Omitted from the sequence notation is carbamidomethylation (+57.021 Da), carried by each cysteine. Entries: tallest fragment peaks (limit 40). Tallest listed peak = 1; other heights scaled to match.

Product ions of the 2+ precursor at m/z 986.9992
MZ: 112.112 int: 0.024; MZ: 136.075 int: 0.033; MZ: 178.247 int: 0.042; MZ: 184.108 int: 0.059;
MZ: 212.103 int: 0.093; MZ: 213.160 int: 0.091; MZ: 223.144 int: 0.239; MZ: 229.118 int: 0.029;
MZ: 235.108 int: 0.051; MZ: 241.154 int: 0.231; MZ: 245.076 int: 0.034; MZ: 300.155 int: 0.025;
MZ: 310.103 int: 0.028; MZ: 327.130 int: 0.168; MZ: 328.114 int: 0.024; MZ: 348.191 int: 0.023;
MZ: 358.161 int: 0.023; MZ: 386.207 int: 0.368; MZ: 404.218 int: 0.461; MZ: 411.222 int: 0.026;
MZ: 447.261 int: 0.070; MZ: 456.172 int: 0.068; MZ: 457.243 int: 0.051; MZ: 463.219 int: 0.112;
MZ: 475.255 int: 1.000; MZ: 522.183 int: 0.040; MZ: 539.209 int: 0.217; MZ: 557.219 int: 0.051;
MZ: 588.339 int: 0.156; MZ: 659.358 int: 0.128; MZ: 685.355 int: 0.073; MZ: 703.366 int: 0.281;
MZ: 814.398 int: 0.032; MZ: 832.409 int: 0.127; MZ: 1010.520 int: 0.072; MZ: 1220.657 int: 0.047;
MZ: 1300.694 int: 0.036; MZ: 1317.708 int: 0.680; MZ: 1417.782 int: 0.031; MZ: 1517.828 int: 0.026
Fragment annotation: 1010.520 [y8], 1220.657 [y10], 1317.708 [y11], 659.358 [y11 2+], 1517.828 [y13], 212.103 [b2], 327.130 [b3], 456.172 [b4], 557.219 [b5], 1300.694 [y11-NH3], 310.103 [b3-NH3], 539.209 [b5-H2O], 184.108 [a2]
Best match: [Delta:H(2)C(2)]-NADETVPPIGINFWAFR [40%]
Measured neutral mass: 1971.984 Da

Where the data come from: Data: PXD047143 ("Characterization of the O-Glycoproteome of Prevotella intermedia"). Sample: Prevotella intermedia ATCC 25611 = DSM 20706. Recorded for this sample: strain: ATCC 25611. Digestion protease: trypsin. The mass spectrometer used for acquisition was Orbitrap Fusion Lumos.